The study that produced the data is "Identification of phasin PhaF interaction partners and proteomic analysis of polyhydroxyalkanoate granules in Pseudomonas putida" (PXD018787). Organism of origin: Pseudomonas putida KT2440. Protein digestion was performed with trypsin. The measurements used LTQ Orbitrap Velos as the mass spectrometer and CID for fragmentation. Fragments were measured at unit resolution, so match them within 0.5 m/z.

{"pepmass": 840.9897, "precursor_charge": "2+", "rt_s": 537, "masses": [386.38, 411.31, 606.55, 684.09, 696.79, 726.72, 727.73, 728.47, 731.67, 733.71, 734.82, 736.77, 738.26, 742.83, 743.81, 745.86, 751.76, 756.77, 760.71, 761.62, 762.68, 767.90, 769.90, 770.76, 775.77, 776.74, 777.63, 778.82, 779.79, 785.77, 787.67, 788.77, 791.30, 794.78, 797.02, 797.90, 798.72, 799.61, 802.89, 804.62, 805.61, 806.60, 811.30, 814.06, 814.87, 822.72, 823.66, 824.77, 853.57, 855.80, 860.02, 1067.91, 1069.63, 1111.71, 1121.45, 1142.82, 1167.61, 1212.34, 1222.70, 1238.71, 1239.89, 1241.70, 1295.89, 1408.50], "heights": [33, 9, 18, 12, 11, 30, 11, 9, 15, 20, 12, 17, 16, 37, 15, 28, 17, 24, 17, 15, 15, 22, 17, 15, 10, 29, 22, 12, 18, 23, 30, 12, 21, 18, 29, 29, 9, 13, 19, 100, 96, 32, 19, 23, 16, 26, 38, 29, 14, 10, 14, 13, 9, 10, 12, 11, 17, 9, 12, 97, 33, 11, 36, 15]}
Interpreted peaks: 386.38 [y4], 1238.71 [y13], 684.09 [y14++ +K], 853.57 [b9], 1167.61 [b13], 1295.89 [b14 +K], 1239.89 [y13 isotope]
Peptide candidates:
* TAAAKPAGK(cam)TAAAKPAAK: 0.35
Neutral mass: 1679.965 Da